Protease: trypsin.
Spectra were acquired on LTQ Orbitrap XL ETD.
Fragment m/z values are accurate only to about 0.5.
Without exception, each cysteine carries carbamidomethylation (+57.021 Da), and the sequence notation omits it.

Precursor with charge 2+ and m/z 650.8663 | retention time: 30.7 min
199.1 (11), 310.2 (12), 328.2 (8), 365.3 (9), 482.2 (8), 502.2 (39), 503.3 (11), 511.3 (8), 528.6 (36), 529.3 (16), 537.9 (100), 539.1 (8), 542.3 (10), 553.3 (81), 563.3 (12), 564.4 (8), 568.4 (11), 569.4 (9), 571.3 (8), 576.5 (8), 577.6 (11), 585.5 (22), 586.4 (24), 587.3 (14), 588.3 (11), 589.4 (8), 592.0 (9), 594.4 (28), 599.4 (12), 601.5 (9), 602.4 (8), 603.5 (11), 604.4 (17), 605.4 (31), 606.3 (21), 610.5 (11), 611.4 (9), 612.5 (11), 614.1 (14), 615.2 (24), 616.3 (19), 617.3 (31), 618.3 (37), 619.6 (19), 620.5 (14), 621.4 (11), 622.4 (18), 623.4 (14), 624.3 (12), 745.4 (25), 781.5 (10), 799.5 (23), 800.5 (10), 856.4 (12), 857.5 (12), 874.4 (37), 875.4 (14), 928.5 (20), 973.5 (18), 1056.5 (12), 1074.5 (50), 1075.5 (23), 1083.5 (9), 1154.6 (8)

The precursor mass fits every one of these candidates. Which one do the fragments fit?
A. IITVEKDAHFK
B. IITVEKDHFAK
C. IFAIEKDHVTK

Answer: B (IITVEKDHFAK).

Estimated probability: 0.99
What each peak is: y3 = 365.3, y4 = 502.2, y5 = 617.3, y6 = 745.4, y7 = 874.4, y8 = 973.5, y9 = 1074.5, y9²⁺ = 537.9, y10²⁺ = 594.4, b3 = 328.2, b7 = 799.5, b9 = 1083.5, b10 = 1154.6, y9-H2O = 1056.5, b3-H2O = 310.2, b7-H2O = 781.5, a2 = 199.1, y4 isotope = 503.3, b7 isotope = 800.5, y7 isotope = 875.4, y9 isotope = 1075.5